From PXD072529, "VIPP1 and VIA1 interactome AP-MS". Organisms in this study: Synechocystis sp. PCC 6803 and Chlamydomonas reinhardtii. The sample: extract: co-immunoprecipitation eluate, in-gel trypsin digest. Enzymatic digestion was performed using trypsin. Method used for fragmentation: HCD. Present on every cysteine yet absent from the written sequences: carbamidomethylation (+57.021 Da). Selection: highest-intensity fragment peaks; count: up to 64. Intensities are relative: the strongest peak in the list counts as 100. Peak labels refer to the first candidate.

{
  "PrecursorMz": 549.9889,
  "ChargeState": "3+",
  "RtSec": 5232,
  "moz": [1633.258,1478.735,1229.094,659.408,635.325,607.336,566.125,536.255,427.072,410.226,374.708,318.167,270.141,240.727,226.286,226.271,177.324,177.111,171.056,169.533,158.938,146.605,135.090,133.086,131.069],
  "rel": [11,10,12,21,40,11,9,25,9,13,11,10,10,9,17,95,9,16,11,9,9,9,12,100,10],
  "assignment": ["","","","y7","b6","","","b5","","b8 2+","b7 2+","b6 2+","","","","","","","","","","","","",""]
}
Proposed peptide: HNVANVLAAVATGVALK
Estimated confidence: 90%
Mods: none
Precursor error: -1.2 ppm
Explained intensity: 24%
Bonds covered: 5 of 16
From protein: Mur ligase central domain-containing protein (CHLRE_12g519900v5, A0A2K3D404)
Stretches of unproven order: H1-N5, A9-V10, A11-K17